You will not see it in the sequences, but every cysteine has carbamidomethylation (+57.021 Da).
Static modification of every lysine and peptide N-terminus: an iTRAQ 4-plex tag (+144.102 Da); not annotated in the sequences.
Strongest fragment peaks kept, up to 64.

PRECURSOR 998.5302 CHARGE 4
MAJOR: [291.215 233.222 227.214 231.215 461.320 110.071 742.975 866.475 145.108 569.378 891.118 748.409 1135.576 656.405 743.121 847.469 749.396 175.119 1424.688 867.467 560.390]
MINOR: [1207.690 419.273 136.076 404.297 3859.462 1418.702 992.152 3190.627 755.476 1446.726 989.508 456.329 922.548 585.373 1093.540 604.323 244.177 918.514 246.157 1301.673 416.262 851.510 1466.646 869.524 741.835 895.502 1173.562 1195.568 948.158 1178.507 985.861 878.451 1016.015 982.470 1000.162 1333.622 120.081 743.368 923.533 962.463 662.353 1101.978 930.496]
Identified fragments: 291.22: y1; 461.32: y3; 110.07: imm. H; 145.11: tag ion; 891.12: b25(3+); 656.41: b5; 867.47: y17-H2O(2+); 560.39: y4; 1207.69: y11; 136.08: imm. Y; 404.30: y2; 755.48: b6; 456.33: b3; 922.55: y8; 585.37: b4; 244.18: b1; 851.51: y7; 869.52: b7
Assignment: VLVEAVNNHPDTVLSGALEHSGSEALGLDAGYAVGLK (fairly confident)
Error: -0.6 ppm | Bond coverage: 14 of 36 | Source protein: 4-hydroxy-tetrahydrodipicolinate reductase (dapB, Q5F5Y7) | Position in protein: 18-54 | Residues the ladder does not order: L2-V3, N8-A25, G27-D29, G31-A33

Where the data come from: This sample is of Neisseria gonorrhoeae origin. The sample: material: cells; medium: GC agar; time: 20 h growth; extract: whole-cell lysate, tryptic peptides; itraq channels: reference strain ATCC 49226 (114) and three cephalosporin-resistant clinical isolates (115, 116, 117). The digest was prepared with trypsin. Note that the instrument was Q Exactive.